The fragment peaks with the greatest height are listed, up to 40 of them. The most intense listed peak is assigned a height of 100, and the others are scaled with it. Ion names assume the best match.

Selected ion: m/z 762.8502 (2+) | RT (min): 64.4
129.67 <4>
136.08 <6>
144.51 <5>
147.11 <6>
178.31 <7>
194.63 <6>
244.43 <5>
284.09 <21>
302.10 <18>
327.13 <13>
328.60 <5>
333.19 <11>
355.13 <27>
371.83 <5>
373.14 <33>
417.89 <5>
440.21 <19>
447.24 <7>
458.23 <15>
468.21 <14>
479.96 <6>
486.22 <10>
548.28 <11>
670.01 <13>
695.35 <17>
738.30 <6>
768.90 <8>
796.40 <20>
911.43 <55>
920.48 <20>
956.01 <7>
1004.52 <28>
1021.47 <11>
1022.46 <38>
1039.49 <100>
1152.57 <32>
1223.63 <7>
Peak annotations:
y8	1039.49
y7	911.43
y8-NH3	1022.46
b4	373.14
y9	1152.57
b4-H2O	355.13
b3-H2O	284.09
y6	796.40
b3	302.10
y5	695.35
a5	458.23
b5-H2O	468.21
y4	548.28
y2	333.19
y8-H2O	1021.47
b5	486.22
y3	447.24
y1	147.11
Peptide: EGDAIQDTFTNWK [confident]
Elemental formula: C67H97N17O24; Precursor mass error: -2.2 ppm; Explained intensity: 72%; Backbone bonds with an ion: 10 of 12; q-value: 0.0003; Neutral mass: 1523.686 Da

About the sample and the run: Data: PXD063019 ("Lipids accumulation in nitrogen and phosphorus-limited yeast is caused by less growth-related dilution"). The study covers Yarrowia lipolytica and Rhodotorula toruloides. Experimental condition: strain: IFO0880; material: cells; method: label-free data-dependent acquisition, Orbitrap Fusion Lumos. Protease: trypsin. These are HCD spectra.